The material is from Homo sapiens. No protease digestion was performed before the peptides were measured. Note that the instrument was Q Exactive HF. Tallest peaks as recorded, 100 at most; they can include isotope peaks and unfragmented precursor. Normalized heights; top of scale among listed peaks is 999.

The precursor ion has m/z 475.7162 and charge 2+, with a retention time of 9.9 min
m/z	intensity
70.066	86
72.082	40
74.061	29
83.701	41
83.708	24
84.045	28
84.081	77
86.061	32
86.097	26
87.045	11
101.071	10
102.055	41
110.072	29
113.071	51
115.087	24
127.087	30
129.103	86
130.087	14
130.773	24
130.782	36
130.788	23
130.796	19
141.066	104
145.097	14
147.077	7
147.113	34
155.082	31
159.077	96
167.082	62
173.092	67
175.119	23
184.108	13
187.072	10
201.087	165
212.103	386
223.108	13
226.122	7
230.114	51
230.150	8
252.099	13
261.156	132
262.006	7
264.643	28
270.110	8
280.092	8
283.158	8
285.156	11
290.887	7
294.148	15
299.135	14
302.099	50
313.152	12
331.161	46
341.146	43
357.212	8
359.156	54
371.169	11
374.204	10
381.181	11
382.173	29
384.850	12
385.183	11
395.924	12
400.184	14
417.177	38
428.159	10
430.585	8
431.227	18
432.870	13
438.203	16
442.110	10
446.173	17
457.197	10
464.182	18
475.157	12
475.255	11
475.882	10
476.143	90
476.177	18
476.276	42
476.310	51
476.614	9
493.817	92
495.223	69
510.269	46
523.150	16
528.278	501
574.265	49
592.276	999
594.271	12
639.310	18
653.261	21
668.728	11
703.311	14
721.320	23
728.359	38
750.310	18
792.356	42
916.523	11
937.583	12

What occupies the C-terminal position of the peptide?
Lysine (K).

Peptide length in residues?
It has 10 residues.

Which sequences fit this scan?
GTAEPGGSM(+15.99)K
ID confidence: confident, 99%

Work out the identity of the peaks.
imm. P at 70.066, imm. T at 74.061, imm. E-H2O at 84.045, imm. K-NH3 at 84.081, imm. E at 102.055, internal-PG-CO at 127.087, y1-H2O at 129.103, y1-NH3 at 130.087, b2-H2O at 141.066, internal-TA-CO at 145.097, y1 at 147.113, internal-PG at 155.082, b2 at 159.077, internal-TA at 173.092, internal-AE at 201.087, b3-H2O at 212.103, b3 at 230.114, y2-CH4SO at 230.150, y2 at 294.148, internal-PGGS at 299.135, a4 at 331.161, b4-H2O at 341.146, b4 at 359.156, y4-CH4SO at 374.204, y3 at 381.181, y5-CH4SO at 431.227, y4 at 438.203, internal-PGGSM(+15.99) at 446.173, y5 at 495.223, y6-CH4SO at 528.278, y6-H2O at 574.265, y6 at 592.276, y7-H2O at 703.311, y7 at 721.320, y8-CH4SO at 728.359, y8 at 792.356

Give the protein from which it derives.
Smoothelin (SMTN, P53814), residues 449 to 458.

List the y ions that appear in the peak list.
y1, y2, y3, y4, y5, y6, y7 and y8.